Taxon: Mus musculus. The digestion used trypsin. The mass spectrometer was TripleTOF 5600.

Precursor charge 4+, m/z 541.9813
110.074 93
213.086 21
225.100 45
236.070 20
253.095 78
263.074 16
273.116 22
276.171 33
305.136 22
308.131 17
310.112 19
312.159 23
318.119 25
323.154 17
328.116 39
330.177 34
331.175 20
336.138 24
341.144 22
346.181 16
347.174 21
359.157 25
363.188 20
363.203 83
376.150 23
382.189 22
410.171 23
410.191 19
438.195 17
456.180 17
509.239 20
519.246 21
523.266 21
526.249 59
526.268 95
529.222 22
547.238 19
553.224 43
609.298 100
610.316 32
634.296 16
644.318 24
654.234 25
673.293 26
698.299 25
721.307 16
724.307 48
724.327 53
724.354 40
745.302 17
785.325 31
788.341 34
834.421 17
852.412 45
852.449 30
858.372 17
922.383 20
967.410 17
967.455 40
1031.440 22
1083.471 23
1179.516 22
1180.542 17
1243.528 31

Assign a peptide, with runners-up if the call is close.
LM(ox)DHGQSHPDDKDM(ox)YSTR [99%]

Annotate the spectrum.
110.074  immonium H
276.171  y2
308.131  b8^3+
310.112  internal DHG
328.116  internal PDD
359.157  internal DDK
363.203  y3
376.150  b3
509.239  y4-17
526.268  y4
609.298  y5-64
634.296  b6-64
673.293  y5
698.299  b6
724.327  y6-64
785.325  b7
922.383  b8
1031.440  y8
1243.528  y10

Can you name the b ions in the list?
b3, b6, b7 and b8.

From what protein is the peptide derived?
MICOS complex subunit Mic27 (Apool, Q78IK4), residues 247 to 264.

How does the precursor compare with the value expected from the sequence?
By calculation the m/z is 541.9810, which means an error of +0.5 ppm.